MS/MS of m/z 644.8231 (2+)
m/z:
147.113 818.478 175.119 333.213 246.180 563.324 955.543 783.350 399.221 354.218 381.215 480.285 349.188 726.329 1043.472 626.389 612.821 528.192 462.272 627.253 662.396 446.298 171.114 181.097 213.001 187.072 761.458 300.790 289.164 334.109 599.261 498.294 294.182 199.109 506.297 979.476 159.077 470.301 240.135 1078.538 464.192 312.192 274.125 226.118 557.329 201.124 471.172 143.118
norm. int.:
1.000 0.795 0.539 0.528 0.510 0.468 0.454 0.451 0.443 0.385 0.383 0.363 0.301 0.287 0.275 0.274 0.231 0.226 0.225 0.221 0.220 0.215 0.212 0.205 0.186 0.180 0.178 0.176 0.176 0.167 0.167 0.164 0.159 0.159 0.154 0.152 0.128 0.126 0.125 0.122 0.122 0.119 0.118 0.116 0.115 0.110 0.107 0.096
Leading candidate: DAM[Oxidation]HGVVGPYVK
Probability correct: 99%
Elemental formula: C57H89N15O17S | Mass error: +2.7 ppm | Cleavages seen: 9 of 11 | Order not fixed by the main ion series: D1-A2, P9-Y10
Peak identities: 147.113 y1, 159.077 a2, 187.072 b2, 246.180 y2, 334.109 b3, 464.192 b5-CH4SO, 471.172 b4, 506.297 y4, 528.192 b5, 563.324 y5, 599.261 a6, 612.821 prec-CH4SO 2+, 627.253 b6, 662.396 y6, 726.329 b7, 761.458 y7, 783.350 b8, 818.478 y8, 955.543 y9, 1043.472 b10, 1078.538 b11-CH4SO

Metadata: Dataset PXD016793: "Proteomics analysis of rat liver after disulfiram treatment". The biological material was derived from Rattus norvegicus. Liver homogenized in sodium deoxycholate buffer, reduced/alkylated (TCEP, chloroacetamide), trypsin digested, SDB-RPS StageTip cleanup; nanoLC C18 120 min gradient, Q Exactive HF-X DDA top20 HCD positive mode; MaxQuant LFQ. Sample conditions: strain: Sprague-Dawley; material: liver; treatment: disulfiram; dose: 100 mg/kg body weight; medium: standard diet; time: 12 weeks. Digestion was done with trypsin. The fragmentation method was HCD.